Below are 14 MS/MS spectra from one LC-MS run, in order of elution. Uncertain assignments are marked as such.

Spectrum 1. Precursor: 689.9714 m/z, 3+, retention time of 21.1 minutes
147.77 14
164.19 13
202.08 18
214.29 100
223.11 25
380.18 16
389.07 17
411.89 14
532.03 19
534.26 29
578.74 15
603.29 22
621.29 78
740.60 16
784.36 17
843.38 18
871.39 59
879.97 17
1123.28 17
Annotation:
y5: 534.26
y6: 621.29
y7: 784.36
y8: 871.39
b2: 202.08
y6-H2O: 603.29
Likeliest peptide: SNLNHNTGNSSASYSGSQSR
Estimated confidence: 90%
Mods: none
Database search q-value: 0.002

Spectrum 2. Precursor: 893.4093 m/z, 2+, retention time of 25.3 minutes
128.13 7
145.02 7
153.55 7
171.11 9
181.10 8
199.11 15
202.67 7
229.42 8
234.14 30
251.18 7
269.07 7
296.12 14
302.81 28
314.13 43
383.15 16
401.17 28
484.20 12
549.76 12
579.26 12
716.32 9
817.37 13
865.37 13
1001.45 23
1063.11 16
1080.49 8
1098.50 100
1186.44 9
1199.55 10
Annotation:
y2: 234.14
y5: 579.26
y6: 716.32
y7: 817.37
y9: 1001.45
y10: 1098.50
y10++: 549.76
y11: 1199.55
y10-H2O: 1080.49
PT-CO internal: 171.11
PT-H2O internal: 181.10
PT internal: 199.11
PTD-H2O internal: 296.12
PTD internal: 314.13
SPTD internal: 401.17
Likeliest peptide: VSPTDSTPPSTHTEDSK
Estimated confidence: 90%
Mods: none
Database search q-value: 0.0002

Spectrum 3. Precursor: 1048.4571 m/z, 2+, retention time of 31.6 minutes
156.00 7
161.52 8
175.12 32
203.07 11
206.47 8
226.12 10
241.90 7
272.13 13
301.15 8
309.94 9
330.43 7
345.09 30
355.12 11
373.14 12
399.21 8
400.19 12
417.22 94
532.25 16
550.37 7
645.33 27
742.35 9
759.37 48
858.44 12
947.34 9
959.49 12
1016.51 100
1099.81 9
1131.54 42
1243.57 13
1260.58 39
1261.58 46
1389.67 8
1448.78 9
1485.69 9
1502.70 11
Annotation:
y1: 175.12
y3: 417.22
y4: 532.25
y5: 645.33
y6: 759.37
y7: 858.44
y8: 959.49
y9: 1016.51
y10: 1131.54
y11: 1260.58
b2: 203.07
y2-NH3: 272.13
y3-H2O: 399.21
y3-NH3: 400.19
y6-NH3: 742.35
y13-NH3: 1485.69
b3-H2O: 345.09
b8-NH3: 947.34
y11 M+1: 1261.58
Likeliest peptide: DSC[+57.0215]TENKEDGTVNIDQNR isolated at M+1
Estimated confidence: 99%
Mods: carbamidomethylation on C3
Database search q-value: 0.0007

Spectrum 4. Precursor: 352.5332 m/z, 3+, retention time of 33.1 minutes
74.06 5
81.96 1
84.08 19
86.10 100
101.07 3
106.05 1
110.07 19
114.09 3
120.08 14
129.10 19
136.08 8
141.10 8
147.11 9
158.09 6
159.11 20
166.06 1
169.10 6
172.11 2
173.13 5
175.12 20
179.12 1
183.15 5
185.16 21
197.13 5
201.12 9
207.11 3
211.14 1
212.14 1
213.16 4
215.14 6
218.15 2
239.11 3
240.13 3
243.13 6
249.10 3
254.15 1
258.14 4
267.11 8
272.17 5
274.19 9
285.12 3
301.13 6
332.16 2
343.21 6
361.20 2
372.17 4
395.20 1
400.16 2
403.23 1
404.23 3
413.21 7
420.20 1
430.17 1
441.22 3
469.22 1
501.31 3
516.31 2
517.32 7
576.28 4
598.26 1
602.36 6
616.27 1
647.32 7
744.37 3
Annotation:
y1: 147.11
y1++: 74.06
y3: 413.21
y3++: 207.11
y4: 576.28
y5: 647.32
y6: 744.37
b2: 213.16
y1-H2O: 129.10
y2-H2O: 258.14
y3-H2O: 395.20
a2: 185.16
PA-CO internal: 141.10
PA internal: 169.10
VP internal: 197.13
HE-CO internal: 239.11
HE-H2O internal: 249.10
HE internal: 267.11
YH internal: 301.13
PAY internal: 332.16
AYH internal: 372.17
YHE internal: 430.17
PAYH internal: 469.22
PAYHE internal: 598.26
imm K-NH3: 84.08
imm L/I: 86.10
imm H: 110.07
imm Y: 136.08
Likeliest peptide: VIVPAYHEK
Estimated confidence: 75%

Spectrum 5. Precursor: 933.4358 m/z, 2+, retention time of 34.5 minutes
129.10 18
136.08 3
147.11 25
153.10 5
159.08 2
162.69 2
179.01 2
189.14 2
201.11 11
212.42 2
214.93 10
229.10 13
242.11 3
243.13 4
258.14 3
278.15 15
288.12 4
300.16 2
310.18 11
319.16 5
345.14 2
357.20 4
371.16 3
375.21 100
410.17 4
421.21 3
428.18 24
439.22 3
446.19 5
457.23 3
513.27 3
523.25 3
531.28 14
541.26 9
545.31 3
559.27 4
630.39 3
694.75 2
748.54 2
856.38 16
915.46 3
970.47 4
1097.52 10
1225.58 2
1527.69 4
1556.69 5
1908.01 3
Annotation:
y1: 147.11
y2: 310.18
y3: 439.22
b3: 258.14
b8: 856.38
b10: 1097.52
b11: 1225.58
y1-H2O: 129.10
y3-H2O: 421.21
b2-H2O: 153.10
GSP internal: 242.11
imm Y: 136.08
Likeliest peptide: LGSPDRDDIQQNSEYK isolated at M+1
Estimated confidence: 90%
Mods: none
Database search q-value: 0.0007

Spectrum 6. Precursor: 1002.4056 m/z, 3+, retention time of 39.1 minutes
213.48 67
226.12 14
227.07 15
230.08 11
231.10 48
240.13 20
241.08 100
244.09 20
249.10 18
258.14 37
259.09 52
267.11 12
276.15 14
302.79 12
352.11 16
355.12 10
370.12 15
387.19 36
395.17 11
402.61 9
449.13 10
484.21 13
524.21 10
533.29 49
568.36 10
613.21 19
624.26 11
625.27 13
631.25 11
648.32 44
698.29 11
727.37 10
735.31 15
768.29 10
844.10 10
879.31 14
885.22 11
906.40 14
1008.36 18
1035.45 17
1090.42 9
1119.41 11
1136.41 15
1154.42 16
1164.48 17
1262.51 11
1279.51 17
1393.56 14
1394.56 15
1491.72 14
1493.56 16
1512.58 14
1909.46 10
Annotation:
y2: 276.15
y4: 533.29
y5: 648.32
y7: 906.40
y8: 1035.45
y9: 1164.48
y10: 1279.51
y11: 1393.56
b2: 259.09
b9: 1154.42
y2-H2O: 258.14
y3-H2O: 387.19
y10-H2O++: 631.25
b2-H2O: 241.08
b3-H2O: 370.12
b5-H2O: 613.21
b9-H2O: 1136.41
b12-H2O: 1493.56
a2: 231.10
ND internal: 230.08
EN internal: 244.09
HE-H2O internal: 249.10
HE internal: 267.11
EQH internal: 395.17
EEQH internal: 524.21
y11 M+1: 1394.56
Likeliest peptide: EEENEEQHELEDVNDEEEEDKEEK isolated at M+2
Estimated confidence: 90%
Mods: none
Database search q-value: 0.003

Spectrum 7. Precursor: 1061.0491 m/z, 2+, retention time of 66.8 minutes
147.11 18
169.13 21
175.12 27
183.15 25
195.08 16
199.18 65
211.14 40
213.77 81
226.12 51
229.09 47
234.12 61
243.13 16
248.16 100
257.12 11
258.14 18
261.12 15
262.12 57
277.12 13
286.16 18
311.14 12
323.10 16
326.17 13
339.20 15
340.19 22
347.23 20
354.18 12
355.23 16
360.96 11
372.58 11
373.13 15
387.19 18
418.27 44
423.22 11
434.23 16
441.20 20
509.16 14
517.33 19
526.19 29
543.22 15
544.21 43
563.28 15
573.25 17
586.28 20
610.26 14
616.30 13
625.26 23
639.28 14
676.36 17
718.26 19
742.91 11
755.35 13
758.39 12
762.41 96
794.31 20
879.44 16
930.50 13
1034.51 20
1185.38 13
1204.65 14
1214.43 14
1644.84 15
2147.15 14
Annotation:
y1: 147.11
y2: 248.16
y3: 347.23
y4: 418.27
y5: 517.33
b2: 262.12
b6-NH3: 718.26
a2: 234.12
AALV internal: 355.23
NEE internal: 373.13
KEE internal: 387.19
Likeliest peptide: NFTNEEVKEEQAALVAVTK isolated at M+1
Estimated confidence: 85%
Mods: none
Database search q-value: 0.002

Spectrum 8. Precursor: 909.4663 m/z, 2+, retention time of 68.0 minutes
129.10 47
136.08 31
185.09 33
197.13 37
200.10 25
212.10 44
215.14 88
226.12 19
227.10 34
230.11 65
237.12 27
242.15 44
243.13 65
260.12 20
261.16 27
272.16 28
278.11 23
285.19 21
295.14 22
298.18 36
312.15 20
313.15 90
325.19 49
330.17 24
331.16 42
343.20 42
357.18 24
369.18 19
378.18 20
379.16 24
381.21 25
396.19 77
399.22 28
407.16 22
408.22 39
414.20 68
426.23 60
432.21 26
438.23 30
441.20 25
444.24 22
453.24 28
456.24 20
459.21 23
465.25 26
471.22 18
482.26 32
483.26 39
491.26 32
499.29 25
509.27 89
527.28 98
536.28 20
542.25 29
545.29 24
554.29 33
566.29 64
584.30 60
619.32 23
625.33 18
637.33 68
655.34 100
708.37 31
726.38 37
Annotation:
y2: 261.16
b2: 243.13
b3: 330.17
b4: 459.21
y1-H2O: 129.10
b3-H2O: 312.15
b4-H2O: 441.20
b5-H2O: 554.29
b10-H2O++: 584.30
a2: 215.14
Likeliest peptide: LESEIENLKEELENK isolated at M+1
Estimated confidence: 25%

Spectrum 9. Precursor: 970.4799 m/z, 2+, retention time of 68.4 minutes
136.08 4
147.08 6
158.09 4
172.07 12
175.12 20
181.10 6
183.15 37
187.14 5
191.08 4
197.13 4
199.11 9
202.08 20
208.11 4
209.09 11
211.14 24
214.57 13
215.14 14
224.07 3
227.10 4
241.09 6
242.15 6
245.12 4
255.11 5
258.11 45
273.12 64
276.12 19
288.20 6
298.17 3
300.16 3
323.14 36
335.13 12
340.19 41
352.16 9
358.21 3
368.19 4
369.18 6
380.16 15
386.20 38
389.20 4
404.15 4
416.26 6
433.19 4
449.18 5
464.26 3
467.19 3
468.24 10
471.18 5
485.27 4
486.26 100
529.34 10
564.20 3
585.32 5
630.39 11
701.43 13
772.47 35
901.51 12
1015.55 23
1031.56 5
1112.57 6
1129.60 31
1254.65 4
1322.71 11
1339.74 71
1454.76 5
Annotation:
y1: 175.12
y2: 288.20
y3: 416.26
y4: 529.34
y5: 630.39
y6: 701.43
y7: 772.47
y8: 901.51
y9: 1015.55
y10: 1129.60
y12: 1339.74
y13: 1454.76
b2: 227.10
y1-NH3: 158.09
y10-NH3: 1112.57
y12-NH3: 1322.71
b2-H2O: 209.09
b3-H2O: 323.14
b4-H2O: 380.16
b5-H2O: 467.19
a2: 199.11
PNGSD internal: 471.18
Likeliest peptide: EPNGSDPLNNEAATLQLR isolated at M+1
Estimated confidence: 99%
Mods: none
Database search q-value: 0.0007

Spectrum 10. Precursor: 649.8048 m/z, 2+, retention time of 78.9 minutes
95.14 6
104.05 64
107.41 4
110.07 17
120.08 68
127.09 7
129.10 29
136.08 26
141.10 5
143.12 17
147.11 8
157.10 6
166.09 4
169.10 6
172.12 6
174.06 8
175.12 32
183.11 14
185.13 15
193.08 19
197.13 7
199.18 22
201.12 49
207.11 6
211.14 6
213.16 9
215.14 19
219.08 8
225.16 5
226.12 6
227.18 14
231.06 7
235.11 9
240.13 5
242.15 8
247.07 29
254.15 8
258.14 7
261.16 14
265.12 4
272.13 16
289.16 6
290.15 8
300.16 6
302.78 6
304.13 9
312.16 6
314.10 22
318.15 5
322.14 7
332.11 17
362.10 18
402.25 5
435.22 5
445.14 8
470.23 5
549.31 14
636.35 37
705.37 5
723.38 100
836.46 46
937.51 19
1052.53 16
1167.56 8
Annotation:
y1: 175.12
y2: 289.16
y3: 402.25
y4: 549.31
y5: 636.35
y6: 723.38
y7: 836.46
y8: 937.51
y9: 1052.53
y10: 1167.56
b2: 247.07
b3: 362.10
y2-NH3: 272.13
y6-H2O: 705.37
b4-H2O: 445.14
a2: 219.08
LS-H2O internal: 183.11
TL-H2O internal: 197.13
LS internal: 201.12
SF-CO internal: 207.11
TL internal: 215.14
N[+0.9840]D internal: 231.06
SF internal: 235.11
FL internal: 261.16
SSF-H2O internal: 304.13
N[+0.9840]DT-H2O internal: 314.10
SSF internal: 322.14
N[+0.9840]DT internal: 332.11
LSSF internal: 435.22
imm M: 104.05
imm F: 120.08
Likeliest peptide: MN[+0.9840]DTLSSFLNR
Estimated confidence: 99%
Mods: deamidation on N2
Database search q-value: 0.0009

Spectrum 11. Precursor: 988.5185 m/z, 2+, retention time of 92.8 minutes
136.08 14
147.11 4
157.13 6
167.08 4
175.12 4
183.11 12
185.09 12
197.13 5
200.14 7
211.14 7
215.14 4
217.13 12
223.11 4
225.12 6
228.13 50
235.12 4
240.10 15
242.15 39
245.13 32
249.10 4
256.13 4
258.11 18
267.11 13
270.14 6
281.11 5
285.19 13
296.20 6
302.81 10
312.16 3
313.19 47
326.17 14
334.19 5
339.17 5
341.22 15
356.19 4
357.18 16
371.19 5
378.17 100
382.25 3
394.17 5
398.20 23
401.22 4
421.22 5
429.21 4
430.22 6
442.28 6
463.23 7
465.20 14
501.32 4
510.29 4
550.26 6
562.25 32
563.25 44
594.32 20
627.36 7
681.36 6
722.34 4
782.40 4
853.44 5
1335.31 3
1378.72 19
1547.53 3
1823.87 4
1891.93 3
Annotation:
y3: 398.20
y5: 594.32
y6: 681.36
y7: 782.40
y8: 853.44
y13: 1378.72
b2: 228.13
b3: 341.22
a2: 200.14
Likeliest peptide: LNLQEPLDSIATSPVHEL
Estimated confidence: 90%
Mods: none
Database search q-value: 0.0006

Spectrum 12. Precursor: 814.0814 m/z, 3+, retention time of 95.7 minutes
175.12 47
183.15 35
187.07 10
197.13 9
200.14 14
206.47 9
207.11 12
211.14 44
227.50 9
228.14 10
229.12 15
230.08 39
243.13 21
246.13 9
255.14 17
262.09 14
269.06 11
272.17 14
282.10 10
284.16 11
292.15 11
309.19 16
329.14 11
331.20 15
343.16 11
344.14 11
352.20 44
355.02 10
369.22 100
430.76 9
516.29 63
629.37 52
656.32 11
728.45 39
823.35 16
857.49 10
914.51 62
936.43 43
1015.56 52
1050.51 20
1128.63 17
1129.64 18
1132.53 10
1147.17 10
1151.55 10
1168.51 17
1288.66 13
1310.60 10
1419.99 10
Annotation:
y1: 175.12
y2: 272.17
y3: 369.22
y4: 516.29
y5: 629.37
y6: 728.45
y7: 857.49
y8: 914.51
y9: 1015.56
y10: 1128.63
y11: 1288.66
b7: 823.35
b8: 936.43
b11: 1310.60
y2-NH3: 255.14
y3-NH3: 352.20
a2: 207.11
GE internal: 187.07
DL internal: 229.12
TC[+57.0215] internal: 262.09
DDL internal: 344.14
y10 M+1: 1129.64
Likeliest peptide: AYTEKDDLITC[+57.0215]LTGEVIFPPR isolated at M+2
Estimated confidence: 99%
Mods: carbamidomethylation on C11
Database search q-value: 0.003

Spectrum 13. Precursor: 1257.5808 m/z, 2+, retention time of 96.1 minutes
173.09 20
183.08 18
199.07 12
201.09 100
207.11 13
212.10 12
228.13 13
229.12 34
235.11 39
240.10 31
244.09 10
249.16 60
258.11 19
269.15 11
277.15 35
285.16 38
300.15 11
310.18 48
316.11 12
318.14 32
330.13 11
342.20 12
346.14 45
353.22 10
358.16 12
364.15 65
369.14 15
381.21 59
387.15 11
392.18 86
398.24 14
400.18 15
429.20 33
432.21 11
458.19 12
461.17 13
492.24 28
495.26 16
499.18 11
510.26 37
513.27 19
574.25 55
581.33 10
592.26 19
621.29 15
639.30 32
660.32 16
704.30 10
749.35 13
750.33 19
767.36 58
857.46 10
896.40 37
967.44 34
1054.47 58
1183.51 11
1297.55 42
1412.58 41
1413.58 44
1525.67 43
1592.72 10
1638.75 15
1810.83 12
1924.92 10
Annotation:
y2: 310.18
y3: 381.21
y4: 510.26
y5: 639.30
y6: 767.36
y7: 896.40
y8: 967.44
y9: 1054.47
y10: 1183.51
y11: 1297.55
y12: 1412.58
y13: 1525.67
y14: 1638.75
b2: 201.09
b3: 364.15
b5: 592.26
y4-H2O: 492.24
y5-H2O: 621.29
y6-H2O: 749.35
y6-NH3: 750.33
b2-H2O: 183.08
b3-H2O: 346.14
b5-H2O: 574.25
a2: 173.09
AY-CO internal: 207.11
NL internal: 228.13
ID internal: 229.12
AY internal: 235.11
EQ-H2O internal: 240.10
NE internal: 244.09
YI-CO internal: 249.16
EQ internal: 258.11
YI internal: 277.15
LGN internal: 285.16
EEA internal: 330.13
IDL internal: 342.20
EQE-H2O internal: 369.14
EQE internal: 387.15
YID internal: 392.18
LGNL internal: 398.24
DLGN internal: 400.18
AEQE internal: 458.19
y12 M+1: 1413.58
Likeliest peptide: EAYIDLGNLLDNESAEQEEAYK
Estimated confidence: 99%
Mods: none
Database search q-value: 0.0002

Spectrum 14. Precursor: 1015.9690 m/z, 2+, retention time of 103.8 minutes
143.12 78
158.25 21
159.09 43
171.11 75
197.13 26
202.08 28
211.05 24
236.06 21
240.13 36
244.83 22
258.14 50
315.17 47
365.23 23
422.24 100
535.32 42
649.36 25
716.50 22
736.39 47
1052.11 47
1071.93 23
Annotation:
y3: 422.24
y4: 535.32
y5: 649.36
y6: 736.39
b2: 171.11
b3: 258.14
b3-H2O: 240.13
a2: 143.12
SN internal: 202.08
ISN internal: 315.17
imm W: 159.09
Likeliest peptide: GLSTDEDWDYISNIFQK
Estimated confidence: 90%
Mods: none
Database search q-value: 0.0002

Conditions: Origin (species): Saccharomyces cerevisiae. Experimental condition: medium: YPD. The peptides come from proteins digested with trypsin. Note that the instrument was Q Exactive HF.